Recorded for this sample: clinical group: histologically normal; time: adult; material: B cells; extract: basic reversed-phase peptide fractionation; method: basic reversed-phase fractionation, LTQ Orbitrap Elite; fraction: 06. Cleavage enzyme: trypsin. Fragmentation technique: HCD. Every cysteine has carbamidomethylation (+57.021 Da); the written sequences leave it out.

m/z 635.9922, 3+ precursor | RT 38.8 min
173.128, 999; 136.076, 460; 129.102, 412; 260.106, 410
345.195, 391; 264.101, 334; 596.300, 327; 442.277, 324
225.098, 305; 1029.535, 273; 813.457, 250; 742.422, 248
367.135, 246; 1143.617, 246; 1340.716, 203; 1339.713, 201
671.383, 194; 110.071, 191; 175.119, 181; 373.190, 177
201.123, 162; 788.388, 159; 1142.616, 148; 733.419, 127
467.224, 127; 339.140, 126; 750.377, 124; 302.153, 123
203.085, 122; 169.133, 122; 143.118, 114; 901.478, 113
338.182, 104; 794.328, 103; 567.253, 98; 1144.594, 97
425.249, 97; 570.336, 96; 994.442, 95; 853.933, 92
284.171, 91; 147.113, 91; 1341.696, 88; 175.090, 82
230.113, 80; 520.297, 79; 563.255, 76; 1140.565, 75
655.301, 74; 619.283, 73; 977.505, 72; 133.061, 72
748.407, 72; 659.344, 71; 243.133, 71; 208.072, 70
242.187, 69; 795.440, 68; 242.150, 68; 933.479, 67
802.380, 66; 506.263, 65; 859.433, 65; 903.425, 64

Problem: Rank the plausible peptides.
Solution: SIGN(deam)GHPVACVAATQPVAR, 99%

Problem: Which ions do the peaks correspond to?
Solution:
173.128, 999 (a2); 136.076, 460 (n/a); 129.102, 412 (n/a); 260.106, 410 (n/a)
345.195, 391 (n/a); 264.101, 334 (n/a); 596.300, 327 (n/a); 442.277, 324 (y4)
225.098, 305 (n/a); 1029.535, 273 (n/a); 813.457, 250 (y8); 742.422, 248 (y7)
367.135, 246 (int GN(deam)GH); 1143.617, 246 (n/a); 1340.716, 203 (y13 M+1); 1339.713, 201 (y13)
671.383, 194 (y6); 110.071, 191 (immonium H); 175.119, 181 (y1); 373.190, 177 (n/a)
201.123, 162 (b2); 788.388, 159 (n/a); 1142.616, 148 (n/a); 733.419, 127 (n/a)
467.224, 127 (n/a); 339.140, 126 (n/a); 750.377, 124 (n/a); 302.153, 123 (n/a)
203.085, 122 (n/a); 169.133, 122 (n/a); 143.118, 114 (n/a); 901.478, 113 (n/a)
338.182, 104 (n/a); 794.328, 103 (n/a); 567.253, 98 (b6); 1144.594, 97 (n/a)
425.249, 97 (y4-NH3); 570.336, 96 (y5); 994.442, 95 (b10); 853.933, 92 (n/a)
284.171, 91 (n/a); 147.113, 91 (n/a); 1341.696, 88 (n/a); 175.090, 82 (n/a)
230.113, 80 (n/a); 520.297, 79 (n/a); 563.255, 76 (n/a); 1140.565, 75 (n/a)
655.301, 74 (n/a); 619.283, 73 (n/a); 977.505, 72 (n/a); 133.061, 72 (n/a)
748.407, 72 (n/a); 659.344, 71 (n/a); 243.133, 71 (n/a); 208.072, 70 (n/a)
242.187, 69 (n/a); 795.440, 68 (y8-H2O); 242.150, 68 (int VAA); 933.479, 67 (n/a)
802.380, 66 (n/a); 506.263, 65 (n/a); 859.433, 65 (n/a); 903.425, 64 (n/a)
Likely also present: KLQLELNQER [z=2] - 242.187 -> b2; 659.344 -> y5; 788.388 -> y6; 901.478 -> y7; 1029.535 -> y8; 1142.616 -> y9